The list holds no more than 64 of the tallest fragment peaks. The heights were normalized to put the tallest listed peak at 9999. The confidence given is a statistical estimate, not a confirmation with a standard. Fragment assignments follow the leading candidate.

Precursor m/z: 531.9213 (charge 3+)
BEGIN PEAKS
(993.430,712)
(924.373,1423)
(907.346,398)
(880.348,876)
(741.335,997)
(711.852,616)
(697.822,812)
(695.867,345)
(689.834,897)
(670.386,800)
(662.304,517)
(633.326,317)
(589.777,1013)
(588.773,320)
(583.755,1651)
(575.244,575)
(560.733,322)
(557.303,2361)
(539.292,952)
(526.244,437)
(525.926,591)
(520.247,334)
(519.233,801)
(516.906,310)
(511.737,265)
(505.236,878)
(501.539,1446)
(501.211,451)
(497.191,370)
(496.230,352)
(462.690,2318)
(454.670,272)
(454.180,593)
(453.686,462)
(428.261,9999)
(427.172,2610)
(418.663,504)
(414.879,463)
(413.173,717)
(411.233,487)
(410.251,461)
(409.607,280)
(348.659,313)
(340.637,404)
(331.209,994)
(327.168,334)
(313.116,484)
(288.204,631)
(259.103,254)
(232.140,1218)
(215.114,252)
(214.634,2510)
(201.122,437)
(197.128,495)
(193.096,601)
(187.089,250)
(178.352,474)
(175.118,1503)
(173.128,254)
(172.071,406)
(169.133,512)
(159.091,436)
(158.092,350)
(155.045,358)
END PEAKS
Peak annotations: y(4) 428.261, y(4)²⁺ 214.634, y(5) 557.303, y(1) 175.118, y(2) 232.140, y(3) 331.209, y(5)-H2O 539.292, y(6) 670.386, PV-CO internal 169.133, PV internal 197.128, y(4)-NH3 411.233, y(4)-H2O 410.251, p-NH3³⁺ 526.244, SI internal 201.122, b(2) 172.071, b(2)-NH3 155.045, y(1)-NH3 158.092, SI-CO internal 173.128, b(3) 259.103, y(2)-NH3 215.114
Proposed peptide: GNSIVTVEALEPVGR, carrying an iron(III) ion in place of three protons (+52.911 Da) at an undetermined site
Posterior probability: 0.90
Precursor neutral mass: 1592.742 Da

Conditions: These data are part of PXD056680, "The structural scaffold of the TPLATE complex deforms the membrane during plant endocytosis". The biological material was derived from Arabidopsis thaliana. Proteolytic enzyme: trypsin.